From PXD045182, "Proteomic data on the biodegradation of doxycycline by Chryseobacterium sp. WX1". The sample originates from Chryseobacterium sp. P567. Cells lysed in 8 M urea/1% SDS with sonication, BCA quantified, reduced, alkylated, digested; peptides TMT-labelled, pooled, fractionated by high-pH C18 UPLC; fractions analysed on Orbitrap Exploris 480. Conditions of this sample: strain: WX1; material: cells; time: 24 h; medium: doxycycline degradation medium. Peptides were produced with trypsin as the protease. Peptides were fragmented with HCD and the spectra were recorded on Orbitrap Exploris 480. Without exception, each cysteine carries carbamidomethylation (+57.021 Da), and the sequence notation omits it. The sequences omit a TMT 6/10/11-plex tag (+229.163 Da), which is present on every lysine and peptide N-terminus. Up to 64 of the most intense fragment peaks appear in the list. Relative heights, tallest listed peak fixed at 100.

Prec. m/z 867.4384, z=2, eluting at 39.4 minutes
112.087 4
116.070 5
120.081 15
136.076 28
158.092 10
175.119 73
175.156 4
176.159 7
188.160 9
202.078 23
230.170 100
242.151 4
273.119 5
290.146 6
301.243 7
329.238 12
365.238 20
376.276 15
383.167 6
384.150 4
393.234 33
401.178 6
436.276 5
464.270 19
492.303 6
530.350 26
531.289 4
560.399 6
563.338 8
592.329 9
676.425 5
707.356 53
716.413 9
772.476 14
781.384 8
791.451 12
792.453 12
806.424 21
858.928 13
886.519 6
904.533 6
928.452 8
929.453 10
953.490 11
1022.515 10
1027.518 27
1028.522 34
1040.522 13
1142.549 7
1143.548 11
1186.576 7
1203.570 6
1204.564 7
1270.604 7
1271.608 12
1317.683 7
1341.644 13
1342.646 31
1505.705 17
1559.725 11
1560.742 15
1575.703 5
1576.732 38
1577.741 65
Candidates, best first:
1) YAQDVFSYLQDR, probability 99%
Modifications: only the fixed ones
Elemental formula: C76[13C]4H117N18[15N]O24
Precursor error: -0.1 ppm
Share of listed intensity explained: 57%
Residues whose order the peaks leave open: L9-Q10
Assignments: 112.087 = imm R-NH3; 120.081 = imm F; 136.076 = imm Y; 158.092 = y1-NH3; 175.119 = y1; 230.170 = whole tag; 242.151 = internal LQ; 273.119 = y2-NH3; 290.146 = y2; 365.238 = a1; 393.234 = b1; 401.178 = y3-NH3; 436.276 = a2; 464.270 = b2; 531.289 = y4; 592.329 = b3; 707.356 = b4; 781.384 = y6; 806.424 = b5; 858.928 = prec-NH3++; 928.452 = y7; 929.453 = y7 M+1; 953.490 = b6; 1022.515 = b7-H2O; 1027.518 = y8; 1028.522 = y8 M+1; 1040.522 = b7; 1142.549 = y9; 1270.604 = y10; 1341.644 = y11